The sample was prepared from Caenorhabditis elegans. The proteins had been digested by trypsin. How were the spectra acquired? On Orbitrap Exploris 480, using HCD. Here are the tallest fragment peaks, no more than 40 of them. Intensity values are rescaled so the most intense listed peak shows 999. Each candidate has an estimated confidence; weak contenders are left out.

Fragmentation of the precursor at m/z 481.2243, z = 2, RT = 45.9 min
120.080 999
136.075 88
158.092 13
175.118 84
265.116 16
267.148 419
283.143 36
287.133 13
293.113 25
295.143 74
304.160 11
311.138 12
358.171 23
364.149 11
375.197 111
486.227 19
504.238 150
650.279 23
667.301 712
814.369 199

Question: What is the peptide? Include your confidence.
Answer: FFYEAER 99%

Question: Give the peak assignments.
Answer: [(175.118, "y1 +R"), (304.160, "y2 +E"), (375.197, "y3 +A"), (504.238, "y4 +E"), (667.301, "y5 +Y"), (814.369, "y6 +F"), (295.143, "b2 +FF"), (158.092, "y1-NH3"), (287.133, "y2-NH3"), (358.171, "y3-NH3"), (486.227, "y4-H2O"), (650.279, "y5-NH3"), (267.148, "a2"), (265.116, "internal YE-CO"), (283.143, "internal FY-CO"), (293.113, "internal YE"), (311.138, "internal FY"), (364.149, "internal YEA"), (120.080, "imm(F)"), (136.075, "imm(Y)")]

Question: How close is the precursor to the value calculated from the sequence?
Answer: Error -0.1 ppm vs. calculated m/z 481.2243.

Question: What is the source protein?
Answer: Vitellogenin-3 (vit-3, Q9N4J2), residues 823 to 829 (shared; other genes: 2).

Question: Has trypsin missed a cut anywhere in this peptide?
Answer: No missed sites.

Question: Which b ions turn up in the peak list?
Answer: b2.